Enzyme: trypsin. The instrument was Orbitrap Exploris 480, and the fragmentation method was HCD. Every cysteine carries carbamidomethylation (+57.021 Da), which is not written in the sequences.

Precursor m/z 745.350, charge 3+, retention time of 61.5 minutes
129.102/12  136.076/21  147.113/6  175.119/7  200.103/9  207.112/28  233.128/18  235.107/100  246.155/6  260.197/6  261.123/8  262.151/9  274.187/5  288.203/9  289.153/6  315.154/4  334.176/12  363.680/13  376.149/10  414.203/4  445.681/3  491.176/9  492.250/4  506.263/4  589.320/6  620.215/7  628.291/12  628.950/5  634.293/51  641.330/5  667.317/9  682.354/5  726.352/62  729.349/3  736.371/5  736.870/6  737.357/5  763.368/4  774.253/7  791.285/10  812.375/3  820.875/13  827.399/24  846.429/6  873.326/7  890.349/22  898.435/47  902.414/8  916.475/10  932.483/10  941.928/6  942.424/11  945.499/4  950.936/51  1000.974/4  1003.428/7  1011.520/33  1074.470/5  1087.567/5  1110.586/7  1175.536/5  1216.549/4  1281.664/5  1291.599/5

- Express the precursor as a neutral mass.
  Neutral mass = 3 × (m/z − 1.00728) = 2233.028 Da.

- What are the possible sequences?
  YAVPYDDEGNVIATPHTESR
P(correct): 99%

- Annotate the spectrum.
  136.076: imm(Y) | 175.119: y1 | 207.112: a2 | 233.128: int PY-CO | 235.107: b2 | 261.123: int PY | 262.151: y2 | 315.154: y5^2 | 334.176: b3 | 363.680: y6^2 | 376.149: int PYD | 414.203: y7^2 | 491.176: int PYDD | 506.263: y9^2 | 620.215: int PYDDE | 634.293: y17^3 | 641.330: y12^2 | 667.317: y18^3 | 726.352: y6 | 763.368: y14^2 | 820.875: y15^2 | 827.399: y7 | 898.435: y8 | 902.414: y16^2 | 941.928: y17-H2O^2 | 942.424: y17-NH3^2 | 950.936: y17^2 | 1011.520: y9 | 1110.586: y10 | 1281.664: y12